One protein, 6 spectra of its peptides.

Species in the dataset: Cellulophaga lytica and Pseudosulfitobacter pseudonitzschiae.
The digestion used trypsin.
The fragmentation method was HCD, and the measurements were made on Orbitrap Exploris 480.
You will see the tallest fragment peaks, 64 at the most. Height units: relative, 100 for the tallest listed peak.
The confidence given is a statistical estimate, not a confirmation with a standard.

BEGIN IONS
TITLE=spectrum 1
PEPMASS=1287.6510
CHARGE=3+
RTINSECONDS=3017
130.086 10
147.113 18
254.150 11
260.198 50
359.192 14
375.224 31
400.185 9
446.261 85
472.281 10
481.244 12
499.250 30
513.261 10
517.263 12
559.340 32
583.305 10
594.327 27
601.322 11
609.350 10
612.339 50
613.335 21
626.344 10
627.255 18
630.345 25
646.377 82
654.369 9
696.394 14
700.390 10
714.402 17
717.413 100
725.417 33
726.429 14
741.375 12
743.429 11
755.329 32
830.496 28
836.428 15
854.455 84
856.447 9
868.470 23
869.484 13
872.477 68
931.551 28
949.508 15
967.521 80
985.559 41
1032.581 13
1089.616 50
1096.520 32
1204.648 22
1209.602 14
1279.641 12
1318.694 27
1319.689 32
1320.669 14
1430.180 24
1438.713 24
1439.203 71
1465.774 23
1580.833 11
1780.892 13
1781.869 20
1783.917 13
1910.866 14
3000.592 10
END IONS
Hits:
1. ATVSGTILEIPVEEGDQVIESNNFNDGTTIASIADLK (prob. 99%)
Matched peaks: 130.086 y1-NH3, 147.113 y1, 254.150 b3-H2O, 260.198 y2, 359.192 b4, 375.224 y3, 400.185 GDQV internal, 446.261 y4, 499.250 b6-H2O, 517.263 b6, 559.340 y5, 612.339 b7-H2O, 630.345 b7, 646.377 y6, 700.390 y7-NH3, 717.413 y7, 725.417 b8-H2O, 743.429 b8, 830.496 y8, 854.455 b9-H2O, 872.477 b9, 931.551 y9, 985.559 b10, 1032.581 y10, 1089.616 y11, 1204.648 y12, 1318.694 y13, 1319.689 y13 13C, 1430.180 y27-NH3++, 1438.713 y27++, 1439.203 y27++ 13C, 1465.774 y14, 1780.892 y17

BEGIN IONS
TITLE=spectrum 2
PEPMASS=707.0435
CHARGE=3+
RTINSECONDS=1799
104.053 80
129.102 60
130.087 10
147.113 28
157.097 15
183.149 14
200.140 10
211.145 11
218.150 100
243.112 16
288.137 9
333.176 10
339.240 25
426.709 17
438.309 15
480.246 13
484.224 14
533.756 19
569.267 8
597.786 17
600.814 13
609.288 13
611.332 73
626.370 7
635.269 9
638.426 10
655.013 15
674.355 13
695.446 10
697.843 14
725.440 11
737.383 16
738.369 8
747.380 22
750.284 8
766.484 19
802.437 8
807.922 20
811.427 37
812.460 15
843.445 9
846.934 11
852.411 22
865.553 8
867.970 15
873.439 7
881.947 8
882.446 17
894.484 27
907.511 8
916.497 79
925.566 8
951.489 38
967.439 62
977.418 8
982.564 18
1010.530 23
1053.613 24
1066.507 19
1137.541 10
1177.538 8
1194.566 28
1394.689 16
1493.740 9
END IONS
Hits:
1. VGMPLKVSLGAVDDKEFDAK (prob. 99%)
Matched peaks: 104.053 Imm-M, 129.102 a2, 130.087 y1-NH3, 147.113 y1, 157.097 b2, 183.149 PL-CO internal, 200.140 y2-H2O, 211.145 PL internal, 218.150 y2, 288.137 b3, 333.176 y3, 339.240 PLK internal, 426.709 y7++, 438.309 PLKV internal, 480.246 y4, 484.224 y8++, 533.756 y9++, 597.786 y11++, 609.288 y5, 611.332 y17+++, 626.370 b6, 638.426 PLKVSL internal, 655.013 y18+++, 697.843 y13++, 725.440 b7, 737.383 y6, 738.369 y14-H2O++, 747.380 y14++, 811.427 y15++, 852.411 y7, 867.970 y16++, 916.497 y17++, 951.489 b18++, 967.439 y8, 1010.530 y19++, 1053.613 b11, 1066.507 y9, 1137.541 y10, 1177.538 y11-NH3, 1194.566 y11, 1394.689 y13, 1493.740 y14

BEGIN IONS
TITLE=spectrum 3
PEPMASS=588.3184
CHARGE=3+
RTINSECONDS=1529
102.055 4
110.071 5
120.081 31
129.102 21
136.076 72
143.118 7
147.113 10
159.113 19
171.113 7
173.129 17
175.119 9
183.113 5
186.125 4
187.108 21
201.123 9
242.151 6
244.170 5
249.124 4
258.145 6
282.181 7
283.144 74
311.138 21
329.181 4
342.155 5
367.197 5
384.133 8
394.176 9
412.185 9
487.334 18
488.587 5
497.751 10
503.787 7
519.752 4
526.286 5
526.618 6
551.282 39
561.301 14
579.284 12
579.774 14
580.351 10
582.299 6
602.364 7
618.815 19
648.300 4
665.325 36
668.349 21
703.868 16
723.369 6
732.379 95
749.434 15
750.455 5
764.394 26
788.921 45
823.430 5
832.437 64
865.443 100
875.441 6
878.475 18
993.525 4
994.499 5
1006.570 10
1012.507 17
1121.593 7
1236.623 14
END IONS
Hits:
1. VSLGAVDDKEFDAKLR (prob. 99%)
Matched peaks: 102.055 Imm-E, 120.081 Imm-F, 143.118 LG-CO internal, 159.113 a2, 171.113 LG internal, 173.129 SL-CO internal, 175.119 y1, 183.113 SL-H2O internal, 187.108 b2, 201.123 SL internal, 242.151 LGA internal, 244.170 y4++, 258.145 KE internal, 282.181 b3-H2O, 329.181 SLGA internal, 487.334 y4, 488.587 y13+++, 503.787 y8++, 526.286 y14+++, 526.618 y14+++ 13C, 561.301 y9++, 602.364 y5, 618.815 y10++, 665.325 b13-H2O++, 668.349 y11++, 703.868 y12++, 723.369 y13-H2O++, 732.379 y13++, 749.434 y6, 788.921 y14++, 823.430 y15-H2O++, 832.437 y15++, 878.475 y7, 1006.570 y8, 1121.593 y9, 1236.623 y10

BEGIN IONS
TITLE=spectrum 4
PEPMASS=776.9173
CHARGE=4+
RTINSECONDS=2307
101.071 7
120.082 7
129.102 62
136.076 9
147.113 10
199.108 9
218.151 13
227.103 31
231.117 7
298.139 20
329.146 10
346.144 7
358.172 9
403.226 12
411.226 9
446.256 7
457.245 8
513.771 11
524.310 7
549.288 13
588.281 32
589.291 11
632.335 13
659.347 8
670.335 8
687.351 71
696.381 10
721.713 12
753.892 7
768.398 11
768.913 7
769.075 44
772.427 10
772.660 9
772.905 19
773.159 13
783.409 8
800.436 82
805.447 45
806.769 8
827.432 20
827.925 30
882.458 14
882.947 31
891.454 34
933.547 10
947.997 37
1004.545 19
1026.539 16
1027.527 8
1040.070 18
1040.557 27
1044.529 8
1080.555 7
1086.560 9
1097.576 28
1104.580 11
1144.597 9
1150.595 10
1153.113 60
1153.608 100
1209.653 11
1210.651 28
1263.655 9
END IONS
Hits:
1. KNDVMVLPEALLQFDKNTDKPYVEVAK (prob. 99%)
Matched peaks: 101.071 Imm-Q, 120.082 Imm-F, 129.102 y1-H2O, 136.076 Imm-Y, 147.113 y1, 199.108 PE-CO internal, 218.151 y2, 227.103 PE internal, 231.117 VM internal, 298.139 PEA internal, 329.146 NDV internal, 346.144 DVM internal, 358.172 b3, 403.226 y7++, 411.226 LPEA internal, 446.256 y4, 457.245 b4, 513.771 b9++, 524.310 PEALL internal, 549.288 b10++, 588.281 b5, 632.335 y11++, 670.335 b6-NH3, 687.351 b6, 696.381 y12++, 753.892 y13++, 769.075 y20+++, 772.660 p-NH3++++, 772.905 p-NH3++++ 13C, 773.159 p-NH3++++ 13C2, 783.409 b7-NH3, 800.436 b7, 805.447 y7, 806.769 y21+++, 827.432 y14++, 882.458 y15-H2O++, 882.947 y15-NH3++, 891.454 y15++, 933.547 y8, 947.997 y16++, 1004.545 y17++, 1026.539 b9, 1040.070 y18++, 1080.555 b10-NH3, 1086.560 b19++, 1097.576 b10, 1104.580 y19++, 1144.597 y20-NH3++, 1150.595 b20++, 1153.113 y20++, 1153.608 y20++ 13C, 1209.653 y21++, 1210.651 b11, 1263.655 y11

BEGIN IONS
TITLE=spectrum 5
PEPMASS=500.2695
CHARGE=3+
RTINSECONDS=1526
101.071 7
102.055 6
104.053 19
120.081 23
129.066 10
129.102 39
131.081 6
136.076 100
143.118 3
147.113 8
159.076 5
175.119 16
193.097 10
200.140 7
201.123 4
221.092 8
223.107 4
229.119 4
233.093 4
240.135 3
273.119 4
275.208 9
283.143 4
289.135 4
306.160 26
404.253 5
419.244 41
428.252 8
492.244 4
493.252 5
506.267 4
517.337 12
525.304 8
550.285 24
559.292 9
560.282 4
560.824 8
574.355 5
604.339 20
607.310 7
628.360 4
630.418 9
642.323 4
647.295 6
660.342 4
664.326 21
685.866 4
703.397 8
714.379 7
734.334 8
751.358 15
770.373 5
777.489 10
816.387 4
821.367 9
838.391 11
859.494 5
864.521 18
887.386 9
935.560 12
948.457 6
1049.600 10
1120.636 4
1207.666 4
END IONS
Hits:
1. AGYSANASFILEKK (prob. 99%)
Matched peaks: 101.071 a2, 102.055 Imm-E, 120.081 Imm-F, 129.066 b2, 129.102 y1-H2O, 131.081 SA-CO internal, 136.076 Imm-Y, 147.113 y1, 159.076 SA internal, 193.097 GY-CO internal, 221.092 GY internal, 273.119 SAN internal, 275.208 y2, 404.253 y3, 517.337 y4, 525.304 y9++, 560.824 y10++, 604.339 y11++, 630.418 y5, 685.866 y12++, 714.379 y13++, 777.489 y6, 864.521 y7, 935.560 y8, 1049.600 y9, 1120.636 y10, 1207.666 y11
Likely interfering peptide: AKIDMTSSNMLMR, 3+, precursor 499.91. Ions: 175.119 y1, 200.140 b2, 306.160 y2, 419.244 y3, 428.252 b4, 550.285 y4, 559.292 b5, 660.342 b6, 664.326 y5, 751.358 y6, 838.391 y7

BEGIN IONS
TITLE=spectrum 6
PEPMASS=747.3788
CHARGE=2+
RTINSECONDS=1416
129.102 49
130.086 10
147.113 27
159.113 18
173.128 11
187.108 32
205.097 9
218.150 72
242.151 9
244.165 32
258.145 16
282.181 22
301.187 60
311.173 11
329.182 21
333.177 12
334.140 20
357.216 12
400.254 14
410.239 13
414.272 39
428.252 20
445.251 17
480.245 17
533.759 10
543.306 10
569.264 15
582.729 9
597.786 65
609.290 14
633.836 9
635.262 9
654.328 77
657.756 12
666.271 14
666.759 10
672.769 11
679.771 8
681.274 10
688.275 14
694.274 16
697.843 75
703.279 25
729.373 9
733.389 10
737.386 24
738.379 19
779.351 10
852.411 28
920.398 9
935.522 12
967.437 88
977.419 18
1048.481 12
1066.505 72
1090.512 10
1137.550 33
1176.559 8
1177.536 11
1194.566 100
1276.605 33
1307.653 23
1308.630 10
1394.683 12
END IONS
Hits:
1. VSLGAVDDKEFDAK (prob. 99%)
Matched peaks: 129.102 y1-H2O, 130.086 y1-NH3, 147.113 y1, 159.113 a2, 187.108 b2, 218.150 y2, 242.151 LGA internal, 258.145 KE internal, 282.181 b3-H2O, 329.182 SLGA internal, 333.177 y3, 334.140 FDA internal, 357.216 b4, 400.254 a5, 410.239 b5-H2O, 428.252 b5, 480.245 y4, 533.759 y9++, 597.786 y11++, 609.290 y5, 654.328 y12++, 697.843 y13++, 737.386 y6, 738.379 p-H2O++, 852.411 y7, 967.437 y8, 1066.505 y9, 1137.550 y10, 1176.559 y11-H2O, 1177.536 y11-NH3, 1194.566 y11, 1276.605 b12, 1307.653 y12, 1394.683 y13

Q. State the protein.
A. Efflux transporter, RND family, MFP subunit (Celly_1893, F0RCL9, Cellulophaga lytica).

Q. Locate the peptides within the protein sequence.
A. ATVSGTILEIPVEEGDQVIESNNFNDGTTIASIADLK (179-215), VGMPLKVSLGAVDDKEFDAK (233-252), VSLGAVDDKEFDAK (239-252), VSLGAVDDKEFDAKLR (239-254), AGYSANASFILEKK (285-298), KNDVMVLPEALLQFDKNTDKPYVEVAK (298-324).

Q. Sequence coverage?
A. Out of 378 residues, 99; that is 26%.